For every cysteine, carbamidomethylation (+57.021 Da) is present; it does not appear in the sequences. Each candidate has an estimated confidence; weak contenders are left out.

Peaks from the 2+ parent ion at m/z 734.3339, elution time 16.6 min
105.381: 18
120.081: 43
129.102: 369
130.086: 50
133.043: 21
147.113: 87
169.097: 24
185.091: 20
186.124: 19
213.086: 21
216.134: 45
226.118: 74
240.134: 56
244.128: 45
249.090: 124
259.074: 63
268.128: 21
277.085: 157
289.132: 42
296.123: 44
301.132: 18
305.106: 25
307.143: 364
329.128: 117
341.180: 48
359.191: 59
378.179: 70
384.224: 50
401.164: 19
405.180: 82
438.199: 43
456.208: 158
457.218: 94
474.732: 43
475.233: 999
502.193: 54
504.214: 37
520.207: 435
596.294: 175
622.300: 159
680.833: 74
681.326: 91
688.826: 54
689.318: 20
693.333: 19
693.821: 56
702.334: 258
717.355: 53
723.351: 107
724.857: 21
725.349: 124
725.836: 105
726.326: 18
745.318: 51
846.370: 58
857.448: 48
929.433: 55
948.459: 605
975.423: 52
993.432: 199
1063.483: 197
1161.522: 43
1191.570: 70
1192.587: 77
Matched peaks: 120.081 imm. F | 129.102 y(1)-H2O | 130.086 y(1)-NH3 | 133.043 imm. C(cam) | 147.113 y(1) | 169.097 int PA | 213.086 b(2)-CH4SO | 216.134 int KD-CO | 226.118 int PQ | 244.128 int KD | 249.090 a(2) | 259.074 b(2)-H2O | 277.085 b(2) | 289.132 y(2)-H2O | 307.143 y(2) | 329.128 int PAC | 341.180 b(3)-CH4SO | 378.179 y(3) | 405.180 b(3) | 456.208 b(4)-CH4SO | 457.218 y(4)-H2O | 474.732 y(8)++ | 475.233 y(4) | 502.193 b(4)-H2O | 520.207 b(4) | 596.294 y(10)++ | 622.300 y(5) | 702.334 precursor-CH4SO++ | 723.351 y(6) | 745.318 b(6) | 846.370 b(7) | 929.433 b(8)-CH4SO | 948.459 y(8) | 975.423 b(8)-H2O | 993.432 b(8) | 1063.483 y(9) | 1161.522 b(10)
Best match: M(ox)EKDPQTFPACK
Confidence: 99%
Other candidates: none in contention
PTMs: oxidation on M1
Formula: C62H98N16O21S2
Error: -0.1 ppm
Intensity explained: 82%
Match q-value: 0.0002
Taxon: Psylliodes chrysocephalus
Measured neutral mass: 1466.653 Da
Order not fixed by the main ion series: M1-E2, P5-Q6

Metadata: Species sampled: Psylliodes chrysocephalus. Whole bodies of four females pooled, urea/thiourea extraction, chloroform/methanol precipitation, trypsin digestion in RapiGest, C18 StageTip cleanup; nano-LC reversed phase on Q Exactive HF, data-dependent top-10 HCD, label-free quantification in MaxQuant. Experimental condition: material: whole body, adult females (pool of 4). The sample was digested using trypsin. Precursors were fragmented using HCD.